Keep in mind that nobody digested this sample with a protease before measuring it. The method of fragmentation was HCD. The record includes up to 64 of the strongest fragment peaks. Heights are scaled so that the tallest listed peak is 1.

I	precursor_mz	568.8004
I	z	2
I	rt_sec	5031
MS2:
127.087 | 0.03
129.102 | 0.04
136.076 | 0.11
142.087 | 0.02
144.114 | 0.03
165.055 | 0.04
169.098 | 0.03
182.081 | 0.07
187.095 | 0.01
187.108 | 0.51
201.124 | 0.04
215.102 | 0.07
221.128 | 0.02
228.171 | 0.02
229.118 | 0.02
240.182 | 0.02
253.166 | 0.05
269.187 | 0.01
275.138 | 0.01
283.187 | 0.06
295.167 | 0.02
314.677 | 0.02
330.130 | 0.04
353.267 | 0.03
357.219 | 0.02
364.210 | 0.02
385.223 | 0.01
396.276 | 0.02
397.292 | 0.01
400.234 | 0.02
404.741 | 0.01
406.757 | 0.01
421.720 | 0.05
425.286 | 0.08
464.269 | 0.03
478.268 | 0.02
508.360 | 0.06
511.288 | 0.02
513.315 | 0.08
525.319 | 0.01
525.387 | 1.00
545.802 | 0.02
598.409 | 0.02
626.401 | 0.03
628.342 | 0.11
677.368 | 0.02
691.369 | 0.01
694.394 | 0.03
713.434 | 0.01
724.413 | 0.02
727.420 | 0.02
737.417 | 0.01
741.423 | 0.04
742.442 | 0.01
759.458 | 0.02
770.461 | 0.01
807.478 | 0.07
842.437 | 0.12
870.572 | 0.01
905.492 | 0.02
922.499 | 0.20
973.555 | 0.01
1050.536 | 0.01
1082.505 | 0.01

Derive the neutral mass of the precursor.
First m/z − 1.00728, then × 2: 1135.586 Da.

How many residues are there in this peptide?
Peptide length = 9 residues.

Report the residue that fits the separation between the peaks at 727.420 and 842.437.
The spacing comes out at 115.017. That corresponds to aspartate (D), residue mass 115.027.

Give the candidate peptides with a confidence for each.
DVDIRKDLY (0.99)

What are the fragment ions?
136.076	imm Y
182.081	y1
187.108	a2
215.102	b2
295.167	y2
330.130	b3
364.210	b6^2
400.234	internal RKD
421.720	b7^2
478.268	b8^2
511.288	y8^2
513.315	internal DIRK
677.368	y5-17
694.394	y5
727.420	b6
807.478	y6
842.437	b7
922.499	y7

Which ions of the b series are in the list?
b2, b3, b6, b7 and b8.

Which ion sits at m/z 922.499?
The ion y7 accounts for m/z 922.499: the last 7 residues (DIRKDLY), charge 1+.

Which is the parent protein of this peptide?
Actin, cytoplasmic 2 (ACTG1, P63261), residues 286 to 294; the same sequence is also encoded elsewhere (other genes: 7).